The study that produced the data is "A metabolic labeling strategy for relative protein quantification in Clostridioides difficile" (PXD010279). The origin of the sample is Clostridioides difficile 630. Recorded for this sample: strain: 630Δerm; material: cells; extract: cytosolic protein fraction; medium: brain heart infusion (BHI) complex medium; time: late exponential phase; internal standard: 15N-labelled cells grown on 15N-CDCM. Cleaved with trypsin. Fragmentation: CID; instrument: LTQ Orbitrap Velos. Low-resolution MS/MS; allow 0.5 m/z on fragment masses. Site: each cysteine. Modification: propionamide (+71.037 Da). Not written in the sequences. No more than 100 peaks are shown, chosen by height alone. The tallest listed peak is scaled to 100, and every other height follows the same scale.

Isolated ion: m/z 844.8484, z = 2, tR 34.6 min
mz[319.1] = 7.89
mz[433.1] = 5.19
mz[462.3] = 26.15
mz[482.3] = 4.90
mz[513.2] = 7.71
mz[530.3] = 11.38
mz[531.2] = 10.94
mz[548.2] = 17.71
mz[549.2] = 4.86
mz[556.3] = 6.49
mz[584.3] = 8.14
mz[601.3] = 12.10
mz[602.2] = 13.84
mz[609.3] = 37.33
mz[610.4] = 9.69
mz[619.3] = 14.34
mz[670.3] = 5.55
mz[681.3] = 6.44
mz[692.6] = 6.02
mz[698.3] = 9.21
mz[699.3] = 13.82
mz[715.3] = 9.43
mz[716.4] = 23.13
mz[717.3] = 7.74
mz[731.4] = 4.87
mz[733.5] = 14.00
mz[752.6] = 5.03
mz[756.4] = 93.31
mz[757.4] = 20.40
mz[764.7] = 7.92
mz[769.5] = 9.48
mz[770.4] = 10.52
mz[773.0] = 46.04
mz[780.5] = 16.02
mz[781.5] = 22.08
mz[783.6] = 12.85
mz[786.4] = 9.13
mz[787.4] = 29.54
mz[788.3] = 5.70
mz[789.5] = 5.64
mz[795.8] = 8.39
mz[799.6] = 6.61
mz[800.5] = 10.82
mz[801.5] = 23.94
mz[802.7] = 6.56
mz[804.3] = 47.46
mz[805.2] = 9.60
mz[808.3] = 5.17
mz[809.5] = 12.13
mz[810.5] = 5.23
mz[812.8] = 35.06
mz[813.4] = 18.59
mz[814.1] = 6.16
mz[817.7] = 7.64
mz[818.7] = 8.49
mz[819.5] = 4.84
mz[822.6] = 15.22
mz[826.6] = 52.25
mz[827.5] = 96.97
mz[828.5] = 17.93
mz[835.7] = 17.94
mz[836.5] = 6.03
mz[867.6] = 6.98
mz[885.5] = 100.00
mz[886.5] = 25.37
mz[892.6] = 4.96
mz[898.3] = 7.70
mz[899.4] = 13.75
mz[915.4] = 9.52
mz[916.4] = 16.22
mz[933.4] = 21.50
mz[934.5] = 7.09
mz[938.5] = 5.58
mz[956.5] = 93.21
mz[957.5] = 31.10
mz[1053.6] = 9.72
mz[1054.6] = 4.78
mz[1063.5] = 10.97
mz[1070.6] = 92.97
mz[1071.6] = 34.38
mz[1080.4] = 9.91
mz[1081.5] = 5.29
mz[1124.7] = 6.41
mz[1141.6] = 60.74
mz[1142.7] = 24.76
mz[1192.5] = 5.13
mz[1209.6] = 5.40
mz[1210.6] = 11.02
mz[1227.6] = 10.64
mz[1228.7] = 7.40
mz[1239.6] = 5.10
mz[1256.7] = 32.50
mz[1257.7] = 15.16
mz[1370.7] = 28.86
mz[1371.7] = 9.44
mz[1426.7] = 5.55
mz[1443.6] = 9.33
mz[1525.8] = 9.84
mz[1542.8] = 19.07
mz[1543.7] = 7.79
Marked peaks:
319.1: b3
433.1: b4
462.3: y4
530.3: b5-H2O
548.2: b5
549.2: b5 M+1
601.3: b6-H2O
602.2: b6-NH3
609.3: y5
610.4: y5 M+1
619.3: b6
715.3: b7-H2O
716.4: b7-NH3
717.3: b7-NH3 M+1
733.5: b7
756.4: y6
757.4: y6 M+1
773.0: y13^2
786.4: b8-H2O
787.4: b8-NH3
788.3: b8-NH3 M+1
801.5: y14^2
804.3: b8
805.2: b8 M+1
867.6: y7-H2O
885.5: y7
886.5: y7 M+1
915.4: b9-H2O
916.4: b9-NH3
933.4: b9
934.5: b9 M+1
938.5: y8-H2O
956.5: y8
957.5: y8 M+1
1053.6: y9-NH3
1054.6: y9-NH3 M+1
1063.5: b10-NH3
1070.6: y9
1071.6: y9 M+1
1080.4: b10
1081.5: b10 M+1
1124.7: y10-NH3
1141.6: y10
1142.7: y10 M+1
1209.6: b11-H2O
1210.6: b11-NH3
1227.6: b11
1228.7: b11 M+1
1239.6: y11-NH3
1256.7: y11
1257.7: y11 M+1
1370.7: y12
1371.7: y12 M+1
1426.7: b13-NH3
1443.6: b13
1542.8: b14
1543.7: b14 M+1
Likeliest peptide: SGCNDANAEFM(ox)SEVK
How sure: 99%
Lower-ranked matches: none
Mods: oxidation on M11; Formula: C67H105N19O28S2; Intensity explained: 69%; Bonds covered: 13 of 14; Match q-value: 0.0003; Protein: M18 family aminopeptidase (CD630_10720, Q18AS5); Location: 376-390